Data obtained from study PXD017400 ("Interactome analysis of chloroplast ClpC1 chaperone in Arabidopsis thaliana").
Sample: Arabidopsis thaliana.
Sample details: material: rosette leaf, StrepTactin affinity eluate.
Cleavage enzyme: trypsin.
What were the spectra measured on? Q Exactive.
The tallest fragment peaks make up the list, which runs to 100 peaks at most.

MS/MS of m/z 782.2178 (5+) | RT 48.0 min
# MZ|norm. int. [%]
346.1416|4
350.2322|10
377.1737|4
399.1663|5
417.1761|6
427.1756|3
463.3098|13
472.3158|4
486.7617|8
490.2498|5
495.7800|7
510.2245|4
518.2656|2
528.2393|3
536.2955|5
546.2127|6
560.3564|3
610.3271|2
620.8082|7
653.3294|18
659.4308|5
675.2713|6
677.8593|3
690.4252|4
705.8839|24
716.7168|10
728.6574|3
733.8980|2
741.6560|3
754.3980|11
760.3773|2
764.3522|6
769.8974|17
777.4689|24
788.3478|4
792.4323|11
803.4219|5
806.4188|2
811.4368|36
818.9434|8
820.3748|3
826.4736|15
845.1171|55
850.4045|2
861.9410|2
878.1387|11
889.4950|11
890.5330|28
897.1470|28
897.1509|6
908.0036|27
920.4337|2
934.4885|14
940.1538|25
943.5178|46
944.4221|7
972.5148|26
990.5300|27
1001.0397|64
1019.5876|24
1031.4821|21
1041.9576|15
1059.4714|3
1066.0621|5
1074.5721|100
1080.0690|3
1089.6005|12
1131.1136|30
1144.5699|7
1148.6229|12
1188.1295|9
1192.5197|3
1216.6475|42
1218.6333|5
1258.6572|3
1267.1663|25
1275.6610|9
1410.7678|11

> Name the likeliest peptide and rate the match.
VHILPVDDTVEGVTGNLFDAYLKPYFLEAYRPVR, confident

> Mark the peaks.
463.3098 b4 | 486.7617 b9-18^2+ | 536.2955 b10-18^2+ | 560.3564 b5 | 659.4308 b6 | 705.8839 y11^2+ | 716.7168 y17^3+ | 792.4323 y19^3+ | 811.4368 y20^3+ | 826.4736 y13^2+ | 845.1171 y21^3+ | 878.1387 y22^3+ | 897.1470 y23^3+ | 908.0036 y14^2+ | 940.1538 y24^3+ | 943.5178 y15^2+ | 972.5148 b9-18 | 990.5300 b9 | 1001.0397 y16^2+ | 1066.0621 y17-17^2+ | 1074.5721 y17^2+ | 1089.6005 b10 | 1131.1136 y18^2+ | 1188.1295 y19^2+ | 1216.6475 y20^2+ | 1218.6333 b11 | 1258.6572 y21-17^2+ | 1267.1663 y21^2+ | 1275.6610 b12 | 1410.7678 y11